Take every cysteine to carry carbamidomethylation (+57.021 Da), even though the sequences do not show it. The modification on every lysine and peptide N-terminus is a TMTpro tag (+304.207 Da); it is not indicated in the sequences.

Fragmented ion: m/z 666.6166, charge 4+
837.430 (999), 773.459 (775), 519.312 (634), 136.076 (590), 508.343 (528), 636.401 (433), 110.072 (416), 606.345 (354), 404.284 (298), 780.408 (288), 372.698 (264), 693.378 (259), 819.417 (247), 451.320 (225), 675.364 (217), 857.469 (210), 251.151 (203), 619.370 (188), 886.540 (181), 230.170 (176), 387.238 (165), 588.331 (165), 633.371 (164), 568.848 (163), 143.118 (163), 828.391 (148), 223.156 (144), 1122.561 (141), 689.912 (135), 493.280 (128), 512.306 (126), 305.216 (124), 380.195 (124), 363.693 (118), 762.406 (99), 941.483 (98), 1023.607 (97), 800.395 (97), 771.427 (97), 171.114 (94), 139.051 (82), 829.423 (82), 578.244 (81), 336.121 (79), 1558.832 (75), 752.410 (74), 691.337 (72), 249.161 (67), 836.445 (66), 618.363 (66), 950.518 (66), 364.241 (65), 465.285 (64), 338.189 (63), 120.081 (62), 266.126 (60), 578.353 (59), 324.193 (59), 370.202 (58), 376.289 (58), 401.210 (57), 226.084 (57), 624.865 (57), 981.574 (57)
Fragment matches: 451.32 y1+, 508.34 y2+, 636.40 y3+, 773.46 y4+, 387.24 y4++, 886.54 y5+, 1023.61 y6+, 512.31 y6++, 568.85 y7++, 633.37 y8++, 689.91 y9++, 857.47 y12++, 404.28 b1+, 519.31 b2+, 606.35 b3+, 693.38 b4+, 780.41 b5+, 837.43 b6+, 950.52 b7+, 1122.56 b9+, 619.37 y3-NH3+, 588.33 b3-H2O+, 675.36 b4-H2O+, 819.42 b6-H2O+, 376.29 a1+, 578.35 a3+, 752.41 a5+, 143.12 GL-CO internal, 171.11 GL internal, 223.16 LH-CO internal, 251.15 LH internal, 266.13 HQ internal, 336.12 GDY internal, 380.20 ELH internal, 493.28 LELH internal, 110.07 immonium H, 136.08 immonium Y, 305.22 tag ion
Putative peptide: VDSSSGLGDYLELHIHQGK
Chance of being right: 99%
Other candidates: none close
Mods: only the fixed ones
Source protein: Neurexin-1 (Nrxn1, Q9CS84)
Position in protein: 1175-1193
Residues the ladder does not order: G8-D9

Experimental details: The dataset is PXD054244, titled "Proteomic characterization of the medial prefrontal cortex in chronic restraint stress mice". The sample was obtained from Mus musculus. Chronic restraint stress was used to model depression in mice, and proteins of the medial prefrontal cortex were compared between stressed and control mice by TMT-labelled quantitative proteomics. Differential proteins were analysed for functional enrichment, pointing to synaptic function, autophagy and Wnt2b/beta-catenin signalling. Conditions of this sample: material: medial prefrontal cortex. Digested with trypsin. Instrument for these spectra: Orbitrap Fusion Lumos.